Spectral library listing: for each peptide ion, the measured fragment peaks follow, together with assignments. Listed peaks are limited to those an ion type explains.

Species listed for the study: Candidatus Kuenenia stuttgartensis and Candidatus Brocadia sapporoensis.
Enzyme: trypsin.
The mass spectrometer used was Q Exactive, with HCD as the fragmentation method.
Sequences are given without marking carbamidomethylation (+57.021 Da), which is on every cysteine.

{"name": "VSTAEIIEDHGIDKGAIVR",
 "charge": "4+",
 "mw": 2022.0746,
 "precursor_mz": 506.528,
 "data": {"159.113": [60, "a(2)"], "175.120": [100, "y(1)"], "187.109": [39, "b(2)"], "515.331": [65, "y(5)"], "533.315": [82, "y(10)(2+)"], "590.827": [34, "y(11)(2+)"], "643.428": [72, "y(6)"], "646.344": [30, "y(12)-H2O(2+)"], "646.847": [34, "y(12)-H2O(2+)+i"], "655.349": [48, "y(12)(2+)"], "711.892": [86, "y(13)(2+)"], "758.456": [52, "y(7)"], "768.441": [32, "y(14)(2+)"], "768.938": [36, "y(14)(2+)+i"], "928.562": [78, "y(9)"]}}
Certainty: confident, 99%